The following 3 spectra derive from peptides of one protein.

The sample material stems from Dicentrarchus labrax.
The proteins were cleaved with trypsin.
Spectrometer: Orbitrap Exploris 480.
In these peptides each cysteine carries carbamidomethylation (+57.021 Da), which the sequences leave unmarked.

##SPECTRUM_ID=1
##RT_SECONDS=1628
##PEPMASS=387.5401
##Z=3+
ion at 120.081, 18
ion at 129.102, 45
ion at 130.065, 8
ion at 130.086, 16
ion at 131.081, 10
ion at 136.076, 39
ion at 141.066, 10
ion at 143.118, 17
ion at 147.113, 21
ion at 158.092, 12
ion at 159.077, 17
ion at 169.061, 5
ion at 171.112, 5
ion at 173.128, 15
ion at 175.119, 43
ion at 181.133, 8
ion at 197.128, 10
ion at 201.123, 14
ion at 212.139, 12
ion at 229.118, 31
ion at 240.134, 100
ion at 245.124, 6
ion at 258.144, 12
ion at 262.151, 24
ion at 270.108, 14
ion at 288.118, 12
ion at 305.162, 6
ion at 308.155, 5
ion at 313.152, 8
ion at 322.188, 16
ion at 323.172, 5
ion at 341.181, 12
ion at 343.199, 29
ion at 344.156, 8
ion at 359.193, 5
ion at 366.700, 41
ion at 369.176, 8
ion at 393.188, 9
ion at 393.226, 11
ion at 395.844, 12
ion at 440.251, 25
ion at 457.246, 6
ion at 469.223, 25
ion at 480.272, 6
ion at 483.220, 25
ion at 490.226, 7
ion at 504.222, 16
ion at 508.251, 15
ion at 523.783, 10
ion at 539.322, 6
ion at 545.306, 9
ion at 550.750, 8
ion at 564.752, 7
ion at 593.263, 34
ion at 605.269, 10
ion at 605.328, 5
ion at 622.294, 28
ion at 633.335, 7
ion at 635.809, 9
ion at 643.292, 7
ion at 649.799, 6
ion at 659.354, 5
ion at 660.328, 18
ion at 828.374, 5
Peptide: KDVPVNDAFR (high, 99%)
Marked peaks: 120.081: immonium F, 158.092: y1-NH3, 175.119: y1, 305.162: y2-NH3, 322.188: y2, 343.199: b3, 393.226: y3, 440.251: b4, 508.251: y4, 539.322: b5, 605.269: y5-NH3, 622.294: y5

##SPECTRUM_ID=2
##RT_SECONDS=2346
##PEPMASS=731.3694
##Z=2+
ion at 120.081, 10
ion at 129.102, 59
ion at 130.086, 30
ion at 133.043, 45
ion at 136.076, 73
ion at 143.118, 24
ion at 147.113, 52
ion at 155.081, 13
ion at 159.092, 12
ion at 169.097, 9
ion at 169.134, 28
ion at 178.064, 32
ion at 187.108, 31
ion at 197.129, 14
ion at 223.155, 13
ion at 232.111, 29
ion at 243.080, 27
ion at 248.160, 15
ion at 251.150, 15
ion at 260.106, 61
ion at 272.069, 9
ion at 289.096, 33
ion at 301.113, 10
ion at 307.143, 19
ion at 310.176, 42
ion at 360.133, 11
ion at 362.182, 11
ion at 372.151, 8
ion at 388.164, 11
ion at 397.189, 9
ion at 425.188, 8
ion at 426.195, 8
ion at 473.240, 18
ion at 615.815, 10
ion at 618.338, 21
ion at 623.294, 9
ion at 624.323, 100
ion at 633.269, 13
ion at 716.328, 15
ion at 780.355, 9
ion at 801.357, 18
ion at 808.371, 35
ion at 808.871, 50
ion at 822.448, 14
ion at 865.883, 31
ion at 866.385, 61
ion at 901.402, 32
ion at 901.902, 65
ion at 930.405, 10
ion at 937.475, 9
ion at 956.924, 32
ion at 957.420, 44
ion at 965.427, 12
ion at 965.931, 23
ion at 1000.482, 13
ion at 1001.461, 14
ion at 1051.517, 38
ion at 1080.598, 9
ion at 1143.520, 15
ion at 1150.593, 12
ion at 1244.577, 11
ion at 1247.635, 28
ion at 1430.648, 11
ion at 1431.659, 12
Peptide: DVPVNDAFRAETK (high, 99%)
Marked peaks: 120.081: immonium F, 129.102: y1-H2O, 130.086: y1-NH3, 147.113: y1, 187.108: a2, 248.160: y2, 301.113: int. NDA, 426.195: int. PVND, 615.815: y11-NH3++, 624.323: y11++, 822.448: y7, 937.475: y8, 1051.517: y9, 1150.593: y10, 1247.635: y11

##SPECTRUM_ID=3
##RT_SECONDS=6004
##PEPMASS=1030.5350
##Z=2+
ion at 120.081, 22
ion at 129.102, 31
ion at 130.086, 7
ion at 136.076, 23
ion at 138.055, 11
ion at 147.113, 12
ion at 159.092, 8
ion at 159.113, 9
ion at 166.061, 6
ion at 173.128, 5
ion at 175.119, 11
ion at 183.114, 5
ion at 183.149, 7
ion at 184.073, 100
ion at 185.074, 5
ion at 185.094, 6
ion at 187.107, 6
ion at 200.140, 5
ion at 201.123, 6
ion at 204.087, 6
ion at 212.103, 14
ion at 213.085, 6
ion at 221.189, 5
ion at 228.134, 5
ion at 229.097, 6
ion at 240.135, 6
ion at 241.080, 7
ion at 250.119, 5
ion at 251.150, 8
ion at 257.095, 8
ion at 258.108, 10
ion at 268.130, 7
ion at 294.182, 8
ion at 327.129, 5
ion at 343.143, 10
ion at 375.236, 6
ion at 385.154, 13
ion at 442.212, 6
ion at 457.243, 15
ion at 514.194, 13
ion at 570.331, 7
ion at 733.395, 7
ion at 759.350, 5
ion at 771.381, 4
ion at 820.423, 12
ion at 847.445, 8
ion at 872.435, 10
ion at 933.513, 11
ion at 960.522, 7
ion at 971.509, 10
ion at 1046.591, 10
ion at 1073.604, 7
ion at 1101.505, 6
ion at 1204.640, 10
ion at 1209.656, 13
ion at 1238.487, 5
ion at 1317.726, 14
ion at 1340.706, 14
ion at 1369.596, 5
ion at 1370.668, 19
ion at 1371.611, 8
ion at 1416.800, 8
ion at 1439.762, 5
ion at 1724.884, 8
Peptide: SVDPNMVLMLLNYLYFK (high, 99%)
Marked peaks: 120.081: immonium F, 129.102: y1-H2O, 130.086: y1-NH3, 136.076: immonium Y, 147.113: y1, 159.113: a2, 187.107: b2, 294.182: y2, 327.129: int. DPN, 343.143: int. PNM, 442.212: int. PNMV, 457.243: y3, 570.331: y4, 733.395: y5, 847.445: y6, 960.522: y7, 1073.604: y8, 1204.640: y9, 1317.726: y10, 1416.800: y11

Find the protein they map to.
Serpin peptidase inhibitor, clade D (heparin cofactor), member 1 (serpind1, A0A8C4F9N2).

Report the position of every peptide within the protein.
KDVPVNDAFR (233-242), DVPVNDAFRAETK (234-246), SVDPNMVLMLLNYLYFK (285-301).

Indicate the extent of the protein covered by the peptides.
covered=31; length=507 residues; coverage=6%